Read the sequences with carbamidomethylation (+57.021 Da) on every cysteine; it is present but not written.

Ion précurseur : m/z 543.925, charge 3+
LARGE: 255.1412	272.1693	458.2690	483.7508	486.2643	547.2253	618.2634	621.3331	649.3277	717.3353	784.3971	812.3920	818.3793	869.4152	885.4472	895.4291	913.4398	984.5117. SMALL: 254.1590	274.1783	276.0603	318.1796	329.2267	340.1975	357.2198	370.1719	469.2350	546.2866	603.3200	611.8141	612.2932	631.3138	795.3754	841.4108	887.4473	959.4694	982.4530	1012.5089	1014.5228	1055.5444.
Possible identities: {"RSLEYYTVACDPR": "high"}
Modifications: only the fixed ones
Calculated monoisotopic mass: 1628.7617 Da
Cleavages seen: 8 of 12
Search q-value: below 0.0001
Measured neutral mass: 1628.753 Da
Matched peaks:
  272.17 y2+
  486.26 b4+
  649.33 b5+
  618.26 y5+
  621.33 a5+
  784.40 a6+
  818.38 y7+
  717.34 y6+
  812.39 b6+
  895.43 b7-H2O+
  913.44 b7+
  458.27 a4+
  255.14 y2-NH3+
  885.45 a7+
  547.23 y4+
  984.51 a8+
  357.22 b3+
  469.24 b4-NH3+
  254.16 y2-H2O+
  370.17 y3-NH3+
  795.38 b6-NH3+
  1012.51 b8+
  631.31 b5-H2O+
  340.20 b3-NH3+
  329.23 a3+

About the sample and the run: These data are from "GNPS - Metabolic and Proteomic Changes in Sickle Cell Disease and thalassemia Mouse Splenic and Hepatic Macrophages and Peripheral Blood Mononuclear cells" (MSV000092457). Organism: Mus musculus. Conditions of this sample: material: spleen macrophages; health: beta-thalassemia; genotype: Hbbth3/+ (heterozygous beta1/beta2 globin deletion). The enzyme used for digestion was trypsin. For these measurements the instrument was timsTOF Pro 2.